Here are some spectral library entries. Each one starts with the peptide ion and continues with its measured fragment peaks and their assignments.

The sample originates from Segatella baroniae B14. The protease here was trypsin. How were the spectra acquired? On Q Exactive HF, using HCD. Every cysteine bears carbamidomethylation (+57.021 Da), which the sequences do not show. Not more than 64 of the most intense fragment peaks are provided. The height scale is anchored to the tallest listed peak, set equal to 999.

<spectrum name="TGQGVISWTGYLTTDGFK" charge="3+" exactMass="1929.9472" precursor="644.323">
<ions>
  <p mz="136.076" relInt="546" annotation="imm. Y"/>
  <p mz="147.113" relInt="114" annotation="y1"/>
  <p mz="159.077" relInt="117" annotation="b2"/>
  <p mz="159.092" relInt="394" annotation="imm. W"/>
  <p mz="176.103" relInt="46" annotation="y3²⁺"/>
  <p mz="186.087" relInt="82" annotation="GQ internal"/>
  <p mz="187.087" relInt="70"/>
  <p mz="193.097" relInt="111"/>
  <p mz="215.139" relInt="51" annotation="LT internal"/>
  <p mz="243.110" relInt="50" annotation="GQG internal"/>
  <p mz="246.125" relInt="66"/>
  <p mz="249.160" relInt="60"/>
  <p mz="274.121" relInt="71"/>
  <p mz="285.155" relInt="56" annotation="QGV internal"/>
  <p mz="287.135" relInt="98" annotation="b3"/>
  <p mz="294.181" relInt="60" annotation="y2"/>
  <p mz="322.140" relInt="57" annotation="TGY internal"/>
  <p mz="326.144" relInt="41" annotation="b4-H2O"/>
  <p mz="332.194" relInt="43"/>
  <p mz="341.183" relInt="41"/>
  <p mz="344.156" relInt="99" annotation="b4"/>
  <p mz="351.203" relInt="352" annotation="y3"/>
  <p mz="375.159" relInt="51"/>
  <p mz="396.153" relInt="42"/>
  <p mz="398.200" relInt="83"/>
  <p mz="403.230" relInt="87"/>
  <p mz="408.187" relInt="75"/>
  <p mz="414.176" relInt="45"/>
  <p mz="415.231" relInt="124" annotation="a5"/>
  <p mz="425.216" relInt="80" annotation="b5-H2O"/>
  <p mz="426.200" relInt="93" annotation="b5-NH3"/>
  <p mz="443.224" relInt="174" annotation="b5"/>
  <p mz="466.230" relInt="182" annotation="y4"/>
  <p mz="494.224" relInt="53"/>
  <p mz="495.220" relInt="49"/>
  <p mz="511.290" relInt="45"/>
  <p mz="521.273" relInt="43"/>
  <p mz="528.322" relInt="45"/>
  <p mz="531.278" relInt="64"/>
  <p mz="538.297" relInt="79" annotation="b6-H2O"/>
  <p mz="539.290" relInt="41"/>
  <p mz="549.259" relInt="41"/>
  <p mz="550.273" relInt="64"/>
  <p mz="556.307" relInt="92" annotation="b6"/>
  <p mz="567.277" relInt="376" annotation="y5"/>
  <p mz="607.317" relInt="62"/>
  <p mz="608.310" relInt="55"/>
  <p mz="625.331" relInt="62" annotation="b7-H2O"/>
  <p mz="626.347" relInt="62"/>
  <p mz="650.311" relInt="62" annotation="y6-H2O"/>
  <p mz="663.360" relInt="74"/>
  <p mz="668.325" relInt="999" annotation="y6"/>
  <p mz="763.404" relInt="76" annotation="y7-H2O"/>
  <p mz="781.409" relInt="711" annotation="y7"/>
  <p mz="811.405" relInt="55" annotation="b8-H2O"/>
  <p mz="838.404" relInt="41"/>
  <p mz="944.473" relInt="233" annotation="y8"/>
  <p mz="946.494" relInt="48"/>
  <p mz="969.484" relInt="85" annotation="b10-H2O"/>
  <p mz="983.489" relInt="66" annotation="y9-H2O"/>
  <p mz="987.484" relInt="44" annotation="b10"/>
  <p mz="1001.494" relInt="714" annotation="y9"/>
  <p mz="1084.528" relInt="58" annotation="y10-H2O"/>
  <p mz="1102.542" relInt="288" annotation="y10"/>
</ions>
</spectrum>
Reliability: 99%

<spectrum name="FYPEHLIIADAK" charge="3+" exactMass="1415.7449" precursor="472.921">
<ions>
  <p mz="103.054" relInt="63"/>
  <p mz="110.071" relInt="238" annotation="imm. H"/>
  <p mz="119.049" relInt="46"/>
  <p mz="120.081" relInt="999" annotation="imm. F"/>
  <p mz="129.102" relInt="235" annotation="y1-H2O"/>
  <p mz="130.086" relInt="124" annotation="y1-NH3"/>
  <p mz="136.075" relInt="980" annotation="imm. Y"/>
  <p mz="147.113" relInt="194" annotation="y1"/>
  <p mz="199.107" relInt="89" annotation="PE-CO internal"/>
  <p mz="199.180" relInt="34" annotation="LI-CO internal"/>
  <p mz="200.139" relInt="58" annotation="y2-H2O"/>
  <p mz="201.123" relInt="41" annotation="y2-NH3"/>
  <p mz="209.091" relInt="19" annotation="PE-H2O internal"/>
  <p mz="218.149" relInt="489" annotation="y2"/>
  <p mz="223.155" relInt="60" annotation="HL-CO internal"/>
  <p mz="227.102" relInt="46" annotation="PE internal"/>
  <p mz="227.175" relInt="41" annotation="LI internal"/>
  <p mz="249.098" relInt="47" annotation="EH-H2O internal"/>
  <p mz="251.149" relInt="108" annotation="HL internal"/>
  <p mz="267.108" relInt="63" annotation="EH internal"/>
  <p mz="277.093" relInt="30"/>
  <p mz="281.670" relInt="21"/>
  <p mz="283.143" relInt="634" annotation="a2"/>
  <p mz="295.103" relInt="34"/>
  <p mz="300.154" relInt="39" annotation="IAD internal"/>
  <p mz="311.138" relInt="42" annotation="b2"/>
  <p mz="333.176" relInt="75" annotation="y3"/>
  <p mz="336.166" relInt="18"/>
  <p mz="346.150" relInt="26" annotation="PEH-H2O internal"/>
  <p mz="346.222" relInt="30"/>
  <p mz="362.181" relInt="26"/>
  <p mz="364.160" relInt="198" annotation="PEH internal"/>
  <p mz="364.233" relInt="46" annotation="HLI internal"/>
  <p mz="371.192" relInt="25" annotation="IADA internal"/>
  <p mz="380.191" relInt="38" annotation="a3"/>
  <p mz="404.213" relInt="120" annotation="y4"/>
  <p mz="408.187" relInt="122" annotation="b3"/>
  <p mz="413.237" relInt="25" annotation="IIAD internal"/>
  <p mz="440.765" relInt="229" annotation="y8²⁺"/>
  <p mz="449.251" relInt="46"/>
  <p mz="477.246" relInt="194" annotation="PEHL internal"/>
  <p mz="477.318" relInt="29" annotation="HLII internal"/>
  <p mz="496.283" relInt="30" annotation="y9-H2O²⁺"/>
  <p mz="505.286" relInt="26" annotation="y9²⁺"/>
  <p mz="510.280" relInt="54"/>
  <p mz="517.297" relInt="177" annotation="y5"/>
  <p mz="521.270" relInt="28"/>
  <p mz="544.807" relInt="20" annotation="y10-H2O²⁺"/>
  <p mz="548.359" relInt="19"/>
  <p mz="553.813" relInt="187" annotation="y10²⁺"/>
  <p mz="562.335" relInt="37"/>
  <p mz="573.265" relInt="21"/>
  <p mz="590.328" relInt="153" annotation="PEHLI internal"/>
  <p mz="630.381" relInt="231" annotation="y6"/>
  <p mz="635.343" relInt="24" annotation="y11²⁺"/>
  <p mz="663.384" relInt="90"/>
  <p mz="703.414" relInt="61" annotation="PEHLII internal"/>
  <p mz="717.371" relInt="19"/>
  <p mz="734.422" relInt="20"/>
  <p mz="743.465" relInt="207" annotation="y7"/>
  <p mz="774.447" relInt="29"/>
  <p mz="880.523" relInt="123" annotation="y8"/>
  <p mz="889.477" relInt="90"/>
  <p mz="1009.564" relInt="44" annotation="y9"/>
</ions>
</spectrum>
Reliability: 99%

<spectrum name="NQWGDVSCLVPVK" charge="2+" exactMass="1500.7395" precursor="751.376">
<ions>
  <p mz="115.050" relInt="87"/>
  <p mz="129.102" relInt="79" annotation="y1-H2O"/>
  <p mz="130.065" relInt="57"/>
  <p mz="130.086" relInt="74" annotation="y1-NH3"/>
  <p mz="132.077" relInt="471"/>
  <p mz="136.075" relInt="81"/>
  <p mz="143.081" relInt="46"/>
  <p mz="147.113" relInt="217" annotation="y1"/>
  <p mz="159.092" relInt="198" annotation="imm. W"/>
  <p mz="169.133" relInt="122" annotation="VP-CO internal"/>
  <p mz="173.092" relInt="50"/>
  <p mz="175.119" relInt="106"/>
  <p mz="184.072" relInt="56"/>
  <p mz="197.128" relInt="116" annotation="VP internal"/>
  <p mz="198.087" relInt="43"/>
  <p mz="209.056" relInt="116"/>
  <p mz="226.082" relInt="325" annotation="b2-NH3"/>
  <p mz="226.118" relInt="128"/>
  <p mz="243.108" relInt="579" annotation="b2"/>
  <p mz="244.132" relInt="81"/>
  <p mz="246.181" relInt="56" annotation="y2"/>
  <p mz="256.131" relInt="45"/>
  <p mz="269.160" relInt="42"/>
  <p mz="297.156" relInt="93"/>
  <p mz="322.186" relInt="50"/>
  <p mz="327.167" relInt="41"/>
  <p mz="343.233" relInt="999" annotation="y3"/>
  <p mz="361.152" relInt="76" annotation="SCL internal"/>
  <p mz="366.155" relInt="42"/>
  <p mz="395.135" relInt="46"/>
  <p mz="398.200" relInt="52"/>
  <p mz="412.159" relInt="42" annotation="b3-NH3"/>
  <p mz="429.185" relInt="144" annotation="b3"/>
  <p mz="435.272" relInt="80"/>
  <p mz="442.302" relInt="123" annotation="y4"/>
  <p mz="452.248" relInt="46"/>
  <p mz="460.222" relInt="82" annotation="VSCL internal"/>
  <p mz="495.219" relInt="49"/>
  <p mz="534.339" relInt="70"/>
  <p mz="614.256" relInt="46"/>
  <p mz="625.333" relInt="42"/>
  <p mz="632.269" relInt="80"/>
  <p mz="643.344" relInt="50"/>
  <p mz="685.349" relInt="43" annotation="y12-H2O²⁺"/>
  <p mz="699.347" relInt="74"/>
  <p mz="715.417" relInt="69" annotation="y6"/>
  <p mz="730.428" relInt="55"/>
  <p mz="731.326" relInt="80"/>
  <p mz="732.440" relInt="783"/>
  <p mz="733.427" relInt="53"/>
  <p mz="734.359" relInt="53"/>
  <p mz="802.448" relInt="190" annotation="y7"/>
  <p mz="818.346" relInt="47"/>
  <p mz="843.471" relInt="55"/>
  <p mz="858.483" relInt="45"/>
  <p mz="860.499" relInt="350"/>
  <p mz="901.524" relInt="109" annotation="y8"/>
  <p mz="917.420" relInt="85"/>
  <p mz="973.585" relInt="209"/>
  <p mz="1016.546" relInt="78" annotation="y9"/>
  <p mz="1073.565" relInt="434" annotation="y10"/>
  <p mz="1087.623" relInt="255"/>
  <p mz="1188.671" relInt="222"/>
  <p mz="1259.650" relInt="451" annotation="y11"/>
</ions>
</spectrum>
Reliability: 99%

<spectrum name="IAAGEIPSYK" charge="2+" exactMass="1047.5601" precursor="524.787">
<ions>
  <p mz="84.045" relInt="106" annotation="imm. E-H2O"/>
  <p mz="84.081" relInt="57" annotation="imm. K-NH3"/>
  <p mz="86.097" relInt="999" annotation="imm. L/I"/>
  <p mz="101.071" relInt="30" annotation="AG-CO internal"/>
  <p mz="102.055" relInt="77" annotation="imm. E"/>
  <p mz="110.072" relInt="23"/>
  <p mz="115.087" relInt="30" annotation="AA-CO internal"/>
  <p mz="120.081" relInt="36"/>
  <p mz="129.066" relInt="126" annotation="AG internal"/>
  <p mz="129.102" relInt="162" annotation="y1-H2O"/>
  <p mz="130.087" relInt="27" annotation="y1-NH3"/>
  <p mz="136.076" relInt="49" annotation="imm. Y"/>
  <p mz="143.082" relInt="26" annotation="AA internal"/>
  <p mz="147.077" relInt="25"/>
  <p mz="147.113" relInt="44" annotation="y1"/>
  <p mz="157.134" relInt="374" annotation="a2"/>
  <p mz="168.077" relInt="23"/>
  <p mz="169.061" relInt="24" annotation="GE-H2O internal"/>
  <p mz="169.134" relInt="38"/>
  <p mz="175.119" relInt="39"/>
  <p mz="185.129" relInt="357" annotation="b2"/>
  <p mz="186.087" relInt="22"/>
  <p mz="187.072" relInt="104" annotation="GE internal"/>
  <p mz="199.180" relInt="44"/>
  <p mz="212.103" relInt="32"/>
  <p mz="217.137" relInt="49"/>
  <p mz="227.176" relInt="26"/>
  <p mz="232.141" relInt="48"/>
  <p mz="240.098" relInt="109" annotation="AGE-H2O internal"/>
  <p mz="256.165" relInt="28" annotation="b3"/>
  <p mz="258.109" relInt="79" annotation="AGE internal"/>
  <p mz="263.139" relInt="236"/>
  <p mz="287.099" relInt="74"/>
  <p mz="300.157" relInt="30" annotation="GEI internal"/>
  <p mz="310.177" relInt="51" annotation="y2"/>
  <p mz="329.146" relInt="34" annotation="AAGE internal"/>
  <p mz="345.225" relInt="49"/>
  <p mz="348.157" relInt="23" annotation="PSY internal"/>
  <p mz="354.140" relInt="23"/>
  <p mz="355.120" relInt="47"/>
  <p mz="355.163" relInt="23"/>
  <p mz="371.194" relInt="26" annotation="AGEI internal"/>
  <p mz="372.191" relInt="23"/>
  <p mz="391.235" relInt="68"/>
  <p mz="397.210" relInt="30" annotation="y3"/>
  <p mz="400.183" relInt="32"/>
  <p mz="422.203" relInt="26"/>
  <p mz="442.230" relInt="25" annotation="b5"/>
  <p mz="476.251" relInt="46" annotation="y4-H2O"/>
  <p mz="494.261" relInt="576" annotation="y4"/>
  <p mz="508.287" relInt="35"/>
  <p mz="509.165" relInt="38"/>
  <p mz="516.268" relInt="264"/>
  <p mz="565.310" relInt="223"/>
  <p mz="607.346" relInt="81" annotation="y5"/>
  <p mz="678.395" relInt="90"/>
  <p mz="733.391" relInt="23"/>
  <p mz="736.389" relInt="25" annotation="y6"/>
  <p mz="790.408" relInt="22"/>
  <p mz="793.409" relInt="129" annotation="y7"/>
  <p mz="804.424" relInt="50"/>
  <p mz="864.448" relInt="298" annotation="y8"/>
  <p mz="921.480" relInt="30"/>
  <p mz="935.483" relInt="130" annotation="y9"/>
</ions>
</spectrum>
Reliability: 99%